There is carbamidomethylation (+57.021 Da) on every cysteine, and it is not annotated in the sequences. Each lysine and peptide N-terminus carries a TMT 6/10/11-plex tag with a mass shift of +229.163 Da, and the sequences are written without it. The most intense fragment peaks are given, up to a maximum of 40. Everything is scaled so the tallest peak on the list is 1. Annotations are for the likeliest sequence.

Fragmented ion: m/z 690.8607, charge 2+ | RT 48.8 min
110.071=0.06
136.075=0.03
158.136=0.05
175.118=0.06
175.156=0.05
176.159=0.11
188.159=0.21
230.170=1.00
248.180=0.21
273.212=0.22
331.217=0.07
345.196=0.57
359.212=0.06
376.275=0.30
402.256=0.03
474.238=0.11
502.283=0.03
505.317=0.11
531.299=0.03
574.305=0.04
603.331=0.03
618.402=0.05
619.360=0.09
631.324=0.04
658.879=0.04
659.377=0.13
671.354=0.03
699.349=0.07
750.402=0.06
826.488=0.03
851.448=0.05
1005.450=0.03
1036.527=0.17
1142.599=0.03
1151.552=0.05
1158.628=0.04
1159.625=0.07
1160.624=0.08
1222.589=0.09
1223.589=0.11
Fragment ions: y1 376.275, y2 505.317, y3 619.360, y4 750.402, y5 851.448, y7 1036.527, b1 345.196, b4 631.324, b7 1005.450, a3 502.283, a4 603.331, whole tag 230.170
Sequence: N(+0.98)GQTMNEK
Estimated probability: 99%
Other possibilities: none
Modifications: deamidation on N1
Monoisotopic mass: 1379.7121 Da
Bond coverage: 6 of 7
Protein match: Protein mono-ADP-ribosyltransferase PARP14 (PARP14, Q460N5)
Location: 1671-1678
Organism: Homo sapiens
Measured neutral mass: 1379.707 Da
Order not shown by the fragments: G2-Q3

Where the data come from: Source organism: Homo sapiens. Conditions of this sample: strain: KKU-213; material: biliary tract cancer cells; extract: whole proteome. Proteins were proteolysed with trypsin. Measured on Q Exactive.